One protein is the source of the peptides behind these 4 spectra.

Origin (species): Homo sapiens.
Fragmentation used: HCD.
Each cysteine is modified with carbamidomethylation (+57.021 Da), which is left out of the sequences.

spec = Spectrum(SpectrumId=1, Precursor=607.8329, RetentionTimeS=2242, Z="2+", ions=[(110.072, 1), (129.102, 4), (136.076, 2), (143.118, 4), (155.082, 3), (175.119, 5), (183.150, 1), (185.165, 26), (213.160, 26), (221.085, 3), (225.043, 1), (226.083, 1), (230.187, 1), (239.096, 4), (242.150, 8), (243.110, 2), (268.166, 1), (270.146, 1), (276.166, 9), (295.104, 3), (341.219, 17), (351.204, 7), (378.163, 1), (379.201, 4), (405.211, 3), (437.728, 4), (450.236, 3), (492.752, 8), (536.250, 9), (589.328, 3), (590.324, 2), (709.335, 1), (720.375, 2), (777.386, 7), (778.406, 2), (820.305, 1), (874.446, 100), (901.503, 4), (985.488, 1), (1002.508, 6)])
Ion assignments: 175.119 = y1 +R; 276.166 = y2 +T; 405.211 = y3 +E; 536.250 = y4 +M; 720.375 = y6 +IA; 777.386 = y7 +G; 874.446 = y8 +P; 437.728 = y8++; 1002.508 = y9 +Q; 213.160 = b2 +VL; 341.219 = b3 +Q; 985.488 = y9-NH3; 492.752 = y9-H2O++; 185.165 = a2; 155.082 = int PG; 242.150 = int LQ; 268.166 = int PGI
Peptide call: VLQPGIAMETR
Match confidence: almost certain, 99%

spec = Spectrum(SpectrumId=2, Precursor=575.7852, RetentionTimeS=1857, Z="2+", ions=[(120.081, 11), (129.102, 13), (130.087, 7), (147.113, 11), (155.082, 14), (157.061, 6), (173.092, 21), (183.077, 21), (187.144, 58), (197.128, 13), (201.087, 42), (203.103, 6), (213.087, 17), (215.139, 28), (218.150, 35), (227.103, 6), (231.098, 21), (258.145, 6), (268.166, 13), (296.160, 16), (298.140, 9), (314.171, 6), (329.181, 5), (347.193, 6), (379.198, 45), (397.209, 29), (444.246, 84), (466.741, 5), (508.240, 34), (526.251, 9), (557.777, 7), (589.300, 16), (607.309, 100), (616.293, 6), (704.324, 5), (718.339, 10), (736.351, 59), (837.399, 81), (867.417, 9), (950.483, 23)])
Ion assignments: 147.113 = y1 +K; 218.150 = y2 +A; 347.193 = y3 +E; 444.246 = y4 +P; 607.309 = y5 +Y; 736.351 = y6 +E; 837.399 = y7 +T; 950.483 = y8 +L; 201.087 = b2 +EA; 314.171 = b3 +L; 129.102 = y1-H2O; 130.087 = y1-NH3; 329.181 = y3-H2O; 589.300 = y5-H2O; 718.339 = y6-H2O; 466.741 = y8-H2O++; 183.077 = b2-H2O; 296.160 = b3-H2O; 397.209 = b4-H2O; 526.251 = b5-H2O; 173.092 = a2; 187.144 = int LT-CO; 197.128 = int LT-H2O; 203.103 = int TE-CO; 213.087 = int TE-H2O; 215.139 = int LT; 227.103 = int PE; 231.098 = int TE; 298.140 = int PEA
Peptide call: EALTEYPEAK
Match confidence: almost certain, 99%

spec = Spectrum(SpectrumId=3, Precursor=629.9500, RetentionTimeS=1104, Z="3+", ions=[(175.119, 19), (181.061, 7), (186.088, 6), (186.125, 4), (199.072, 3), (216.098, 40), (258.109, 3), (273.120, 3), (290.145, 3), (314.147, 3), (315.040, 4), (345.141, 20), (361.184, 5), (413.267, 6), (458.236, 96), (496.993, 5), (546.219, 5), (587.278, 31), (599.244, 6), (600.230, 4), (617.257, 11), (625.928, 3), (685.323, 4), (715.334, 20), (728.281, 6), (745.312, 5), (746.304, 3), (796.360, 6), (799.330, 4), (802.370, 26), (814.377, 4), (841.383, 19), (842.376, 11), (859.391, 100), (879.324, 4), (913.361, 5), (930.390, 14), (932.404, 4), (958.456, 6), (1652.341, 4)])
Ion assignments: 175.119 = y1 +R; 290.145 = y2 +D; 361.184 = y3 +A; 458.236 = y4 +P; 587.278 = y5 +E; 715.334 = y6 +Q; 802.370 = y7 +S; 859.391 = y8 +G; 958.456 = y9 +V; 216.098 = b2 +SQ; 345.141 = b3 +E; 546.219 = b5 +SN; 617.257 = b6 +A; 745.312 = b7 +Q; 930.390 = b9 +AN; 273.120 = y2-NH3; 841.383 = y8-H2O; 199.072 = b2-NH3; 599.244 = b6-H2O; 600.230 = b6-NH3; 728.281 = b7-NH3; 799.330 = b8-NH3; 913.361 = b9-NH3; 186.088 = int NA; 258.109 = int QE; 314.147 = int NAQ
Peptide call: SQESNAQANVGSQEPADR
Match confidence: almost certain, 99%

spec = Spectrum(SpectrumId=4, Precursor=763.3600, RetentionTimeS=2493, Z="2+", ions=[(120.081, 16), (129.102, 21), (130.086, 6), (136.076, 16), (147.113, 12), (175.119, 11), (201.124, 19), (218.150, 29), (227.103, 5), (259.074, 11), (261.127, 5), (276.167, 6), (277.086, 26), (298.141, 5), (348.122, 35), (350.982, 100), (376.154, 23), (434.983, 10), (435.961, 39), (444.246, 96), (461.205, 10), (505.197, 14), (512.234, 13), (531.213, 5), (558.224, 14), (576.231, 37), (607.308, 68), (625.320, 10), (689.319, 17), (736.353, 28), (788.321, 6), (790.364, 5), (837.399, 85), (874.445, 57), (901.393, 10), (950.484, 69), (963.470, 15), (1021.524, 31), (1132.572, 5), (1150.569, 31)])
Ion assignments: 147.113 = y1 +K; 218.150 = y2 +A; 444.246 = y4 +PE; 607.308 = y5 +Y; 736.353 = y6 +E; 837.399 = y7 +T; 950.484 = y8 +L; 1021.524 = y9 +A; 1150.569 = y10 +E; 376.154 = b3 +DLM(+15.99); 505.197 = b4 +E; 576.231 = b5 +A; 689.319 = b6 +L; 790.364 = b7 +T; 129.102 = y1-H2O; 130.086 = y1-NH3; 512.234 = b5-CH4SO; 558.224 = b5-H2O; 625.320 = b6-CH4SO; 901.393 = b8-H2O; 201.124 = a2; 227.103 = int PE; 259.074 = int M(+15.99)E-H2O; 261.127 = int LM(+15.99); 277.086 = int M(+15.99)E; 298.141 = int PEA; 348.122 = int M(+15.99)EA; 461.205 = int LM(+15.99)EA; 136.076 = imm(Y)
Peptide call: DLM(+15.99)EALTEYPEAK
Match confidence: almost certain, 99%

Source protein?
Cyclic nucleotide-gated channel alpha-3 (CNGA3, Q16281).

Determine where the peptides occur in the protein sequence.
VLQPGIAMETR (45-55), SQESNAQANVGSQEPADR (112-129), DLMEALTEYPEAK (583-595), EALTEYPEAK (586-595).

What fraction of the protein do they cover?
In residues: 42 of 694, or 6%.